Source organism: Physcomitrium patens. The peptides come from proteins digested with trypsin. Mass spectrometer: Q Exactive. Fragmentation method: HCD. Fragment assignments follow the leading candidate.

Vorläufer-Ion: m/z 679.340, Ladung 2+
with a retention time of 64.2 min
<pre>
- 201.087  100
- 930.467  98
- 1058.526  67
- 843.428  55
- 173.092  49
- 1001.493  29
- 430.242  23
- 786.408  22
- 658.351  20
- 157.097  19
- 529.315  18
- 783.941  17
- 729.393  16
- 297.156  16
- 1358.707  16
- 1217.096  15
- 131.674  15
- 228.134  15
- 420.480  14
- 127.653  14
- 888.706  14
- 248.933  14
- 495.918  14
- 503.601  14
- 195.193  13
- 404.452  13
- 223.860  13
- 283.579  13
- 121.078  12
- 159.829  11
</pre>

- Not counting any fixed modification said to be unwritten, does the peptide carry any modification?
  No modification to report.

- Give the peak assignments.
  {"y4": 430.242, "y5": 529.315, "y6": 658.351, "y7": 729.393, "y8": 786.408, "y9": 843.428, "y10": 930.467, "y11": 1001.493, "y12": 1058.526, "b2": 201.087, "a2": 173.092, "internal-VG": 157.097, "internal-VGA": 228.134}

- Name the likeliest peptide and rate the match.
  1. AEVGASGGAEVSAPR	99%

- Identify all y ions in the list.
  y4, y5, y6, y7, y8, y9, y10, y11 and y12.

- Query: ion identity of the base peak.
  The annotation at m/z 201.087 is b2, which stands for the first 2 residues (AE), charge 1+.